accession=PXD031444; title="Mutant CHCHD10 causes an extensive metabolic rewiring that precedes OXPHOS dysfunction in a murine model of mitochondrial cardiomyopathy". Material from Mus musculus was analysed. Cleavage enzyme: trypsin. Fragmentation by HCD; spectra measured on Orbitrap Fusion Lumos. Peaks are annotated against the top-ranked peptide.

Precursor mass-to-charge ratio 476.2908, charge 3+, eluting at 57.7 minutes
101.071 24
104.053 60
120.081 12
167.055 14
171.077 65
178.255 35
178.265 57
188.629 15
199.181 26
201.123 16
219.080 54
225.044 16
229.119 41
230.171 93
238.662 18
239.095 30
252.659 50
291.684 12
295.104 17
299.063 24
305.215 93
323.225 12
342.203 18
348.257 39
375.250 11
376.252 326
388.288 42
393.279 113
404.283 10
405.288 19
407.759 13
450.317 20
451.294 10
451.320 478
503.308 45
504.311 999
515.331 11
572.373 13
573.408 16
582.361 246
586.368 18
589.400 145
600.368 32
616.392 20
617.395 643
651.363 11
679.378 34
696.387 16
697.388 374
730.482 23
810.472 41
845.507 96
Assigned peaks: y1 451.320; y2 582.361; y2(2+) 291.684; y3 697.388; y4 810.472; b1 376.252; b2 504.311; b3 617.395; b4 730.482; b5 845.507; y3-H2O 679.378; b3-NH3 600.368; a1 348.257; a3 589.400; internal ID-CO 201.123; internal ID 229.119; internal LID 342.203; Imm-Q 101.071; Imm-M 104.053; intact tag 305.215
Top candidate: [+304.2071]-AQLIDMK[+304.2071], 0.99
Modifications: a TMTpro tag on the N-terminus and a TMTpro tag on K7; Molecular formula: C51[13C]14H113N11[15N]4O17S; Precursor error: -0.3 ppm; Share of listed intensity explained: 80%; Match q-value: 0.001; Species: Mus musculus; Measured neutral mass: 1425.851 Da; Order not fixed by the main ion series: none